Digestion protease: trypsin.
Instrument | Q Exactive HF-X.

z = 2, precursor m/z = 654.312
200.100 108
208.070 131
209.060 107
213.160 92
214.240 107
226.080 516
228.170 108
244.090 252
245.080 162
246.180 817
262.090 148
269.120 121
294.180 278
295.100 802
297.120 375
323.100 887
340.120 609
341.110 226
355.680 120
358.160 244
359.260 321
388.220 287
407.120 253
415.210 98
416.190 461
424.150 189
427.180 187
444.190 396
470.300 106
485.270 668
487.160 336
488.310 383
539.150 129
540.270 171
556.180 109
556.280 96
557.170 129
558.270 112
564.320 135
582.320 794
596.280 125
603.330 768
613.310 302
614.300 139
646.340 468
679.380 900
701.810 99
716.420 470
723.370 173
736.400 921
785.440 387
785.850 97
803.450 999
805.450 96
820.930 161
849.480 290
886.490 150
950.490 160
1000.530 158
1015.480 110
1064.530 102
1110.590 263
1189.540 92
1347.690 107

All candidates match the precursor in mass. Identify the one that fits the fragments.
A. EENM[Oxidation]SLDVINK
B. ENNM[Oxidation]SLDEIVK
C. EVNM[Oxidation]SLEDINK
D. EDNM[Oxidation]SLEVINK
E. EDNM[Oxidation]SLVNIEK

The answer is ENNM[Oxidation]SLDEIVK, option B. Matched b and y fragment ions: 0 for A, 9 for B, 0 for C, 1 for D and 1 for E.

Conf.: 99%
Explained peaks: 226.080: b2-H2O+, 228.170: y2-H2O+, 244.090: b2+, 246.180: y2+, 340.120: b3-H2O+, 341.110: b3-NH3+, 358.160: int. LDE, 359.260: y3+, 470.300: y4-H2O+, 487.160: b4-H2O+, 488.310: y4+, 603.330: y5+, 716.420: y6+, 785.440: y7-H2O+, 803.450: y7+, 886.490: y8-CH4SO+, 950.490: y8+, 1000.530: y9-CH4SO+, 1064.530: y9+